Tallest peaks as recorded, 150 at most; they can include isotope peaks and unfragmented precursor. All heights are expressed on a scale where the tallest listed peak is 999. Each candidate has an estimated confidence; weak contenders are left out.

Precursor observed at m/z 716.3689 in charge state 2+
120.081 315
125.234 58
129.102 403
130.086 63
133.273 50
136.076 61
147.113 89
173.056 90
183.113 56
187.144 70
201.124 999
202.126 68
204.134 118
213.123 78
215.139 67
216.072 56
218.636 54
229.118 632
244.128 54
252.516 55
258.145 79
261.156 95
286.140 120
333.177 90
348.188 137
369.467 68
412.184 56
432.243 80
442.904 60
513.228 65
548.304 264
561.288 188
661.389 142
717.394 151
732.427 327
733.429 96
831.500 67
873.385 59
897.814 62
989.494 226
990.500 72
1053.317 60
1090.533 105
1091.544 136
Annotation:
147.11  y1+ +K
333.18  y2+ +E(+57.02)
432.24  y3+ +V
561.29  y4+ +E
989.49  y8+
1090.53  y9+ +T
229.12  b2+ +DI
129.10  y1-H2O+
130.09  y1-NH3+
201.12  a2+
187.14  int. LT-CO
215.14  int. LT
258.15  int. VE(+57.02)-CO
286.14  int. VE(+57.02)
202.13  a2+ M+1
990.50  y8+ M+1
1091.54  y9+ M+1
Possible identities:
  DILTSNNIEVE(+57.02)K (medium)

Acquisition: The digest was prepared with trypsin. What were the spectra measured on? Q Exactive.